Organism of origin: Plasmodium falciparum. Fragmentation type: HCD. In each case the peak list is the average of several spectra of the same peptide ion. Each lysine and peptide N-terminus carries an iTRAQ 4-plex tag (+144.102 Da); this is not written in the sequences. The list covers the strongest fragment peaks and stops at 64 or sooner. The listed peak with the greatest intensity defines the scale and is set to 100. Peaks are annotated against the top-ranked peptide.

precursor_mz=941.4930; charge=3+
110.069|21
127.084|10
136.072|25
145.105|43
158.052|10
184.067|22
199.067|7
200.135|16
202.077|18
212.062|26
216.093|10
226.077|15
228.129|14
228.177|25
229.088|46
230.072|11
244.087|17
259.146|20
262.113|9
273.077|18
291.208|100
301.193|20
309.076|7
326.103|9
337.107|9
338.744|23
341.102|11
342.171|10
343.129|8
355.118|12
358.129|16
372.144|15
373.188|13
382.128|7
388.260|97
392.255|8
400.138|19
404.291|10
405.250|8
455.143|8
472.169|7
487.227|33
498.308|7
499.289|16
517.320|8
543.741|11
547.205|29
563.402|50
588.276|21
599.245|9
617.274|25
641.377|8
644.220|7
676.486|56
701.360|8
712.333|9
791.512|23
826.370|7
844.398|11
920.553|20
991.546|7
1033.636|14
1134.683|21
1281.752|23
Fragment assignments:
291.208 y1
676.486 y3
563.402 y2
145.105 intact tag
487.227 b3
338.744 y3++
1281.752 y8
791.512 y4
1134.683 y7
920.553 y5
259.146 b1
358.129 internal NNE
1033.636 y6
373.188 b2
342.171 internal INN
599.245 b4-NH3
712.333 b5-NH3
343.129 internal NNN
641.377 y8++
517.320 y6++
472.169 internal NNEN
826.370 b6-NH3
Peptide call: NNNEINNENNNIFTLEDLKK
Confidence: 99%
Molecular formula: C112[13C]9H196N33[15N]3O41; Calculated monoisotopic mass: 2821.4572 Da; Bond coverage: 11 of 19